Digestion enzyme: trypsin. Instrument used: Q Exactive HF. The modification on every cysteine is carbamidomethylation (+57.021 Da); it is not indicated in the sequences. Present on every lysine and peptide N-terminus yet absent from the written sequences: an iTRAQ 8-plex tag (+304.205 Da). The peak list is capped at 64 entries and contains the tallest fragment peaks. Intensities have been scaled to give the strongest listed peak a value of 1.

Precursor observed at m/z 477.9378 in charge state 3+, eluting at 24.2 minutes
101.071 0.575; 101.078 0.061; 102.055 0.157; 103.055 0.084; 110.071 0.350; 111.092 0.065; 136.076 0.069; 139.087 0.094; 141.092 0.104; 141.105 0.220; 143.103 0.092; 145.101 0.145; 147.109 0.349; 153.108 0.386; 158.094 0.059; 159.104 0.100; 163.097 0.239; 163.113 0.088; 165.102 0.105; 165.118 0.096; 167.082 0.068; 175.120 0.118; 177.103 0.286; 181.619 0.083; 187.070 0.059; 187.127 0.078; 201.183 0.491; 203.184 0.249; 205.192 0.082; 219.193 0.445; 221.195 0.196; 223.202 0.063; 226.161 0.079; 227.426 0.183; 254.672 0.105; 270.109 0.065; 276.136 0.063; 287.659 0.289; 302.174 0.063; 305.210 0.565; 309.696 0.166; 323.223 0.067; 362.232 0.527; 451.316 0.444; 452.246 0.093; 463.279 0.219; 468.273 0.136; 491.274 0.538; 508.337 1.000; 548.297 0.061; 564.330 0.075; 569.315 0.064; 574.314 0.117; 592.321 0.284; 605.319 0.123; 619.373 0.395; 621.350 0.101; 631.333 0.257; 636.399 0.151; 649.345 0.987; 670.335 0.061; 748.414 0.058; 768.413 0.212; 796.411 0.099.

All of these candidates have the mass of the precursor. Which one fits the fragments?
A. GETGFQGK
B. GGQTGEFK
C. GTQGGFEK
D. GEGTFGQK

Select A (GETGFQGK). How many b and y ions does each candidate match? 10 for A, 3 for B, 4 for C and 8 for D.

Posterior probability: 0.99
Assignments:
- 451.32: y1
- 226.16: y1^2
- 508.34: y2
- 254.67: y2^2
- 636.40: y3
- 362.23: b1
- 491.27: b2
- 592.32: b3
- 649.35: b4
- 796.41: b5
- 619.37: y3-NH3
- 574.31: b3-H2O
- 631.33: b4-H2O
- 463.28: a2
- 564.33: a3
- 621.35: a4
- 768.41: a5
- 101.07: immonium Q
- 102.06: immonium E
- 305.21: intact tag